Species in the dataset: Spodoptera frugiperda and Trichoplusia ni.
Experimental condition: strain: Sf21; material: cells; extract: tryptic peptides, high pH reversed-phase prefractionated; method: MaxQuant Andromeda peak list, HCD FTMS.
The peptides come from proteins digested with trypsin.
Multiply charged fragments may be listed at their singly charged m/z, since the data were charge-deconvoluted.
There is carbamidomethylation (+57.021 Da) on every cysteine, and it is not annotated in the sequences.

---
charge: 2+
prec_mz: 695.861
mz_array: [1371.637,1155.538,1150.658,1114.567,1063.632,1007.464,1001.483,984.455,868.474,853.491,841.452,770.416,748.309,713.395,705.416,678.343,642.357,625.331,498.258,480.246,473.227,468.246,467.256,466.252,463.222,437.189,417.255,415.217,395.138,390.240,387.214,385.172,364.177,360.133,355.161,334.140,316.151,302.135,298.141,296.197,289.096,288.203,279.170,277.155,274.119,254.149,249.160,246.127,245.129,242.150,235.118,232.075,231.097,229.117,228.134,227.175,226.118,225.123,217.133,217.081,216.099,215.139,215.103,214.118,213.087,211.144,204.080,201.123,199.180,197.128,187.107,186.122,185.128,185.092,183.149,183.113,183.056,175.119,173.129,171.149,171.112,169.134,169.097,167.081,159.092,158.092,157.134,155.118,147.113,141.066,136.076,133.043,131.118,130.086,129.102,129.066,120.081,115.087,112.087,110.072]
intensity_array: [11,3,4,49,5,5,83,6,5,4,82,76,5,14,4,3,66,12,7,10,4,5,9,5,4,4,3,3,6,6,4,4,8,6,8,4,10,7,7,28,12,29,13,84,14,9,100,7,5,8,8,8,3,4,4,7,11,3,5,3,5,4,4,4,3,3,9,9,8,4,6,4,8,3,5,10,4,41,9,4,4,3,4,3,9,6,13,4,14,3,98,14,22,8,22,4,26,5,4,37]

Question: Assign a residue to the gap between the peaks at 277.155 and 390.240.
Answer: gap=113.085; residue=leucine or isoleucine (L/I); residue mass=113.084

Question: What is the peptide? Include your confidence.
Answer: YLLCAGAPQELR (99%)

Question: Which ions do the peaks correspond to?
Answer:
a2 249.160
imm. Y 136.076
b2 277.155
y9 1001.483
y8 841.452
y7 770.416
y5 642.357
y10 1114.567
y1 175.119
y2 288.203
imm. C(cam) 133.043
y6 713.395
int LC 274.119
int CAG 289.096
y5-NH3 625.331
int PQ 226.118
int CA-CO 204.080
int LL-CO 199.180
int PQE 355.161
int CA 232.075
int LC-CO 246.127
int LL 227.175
int CAGA 360.133
y9-NH3 984.455
b3 390.240
y1-NH3 158.092
int PQEL 468.246
int AP 169.097
int AG 129.066
imm. R-NH3 112.087

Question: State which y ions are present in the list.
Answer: y1, y2, y5, y6, y7, y8, y9 and y10.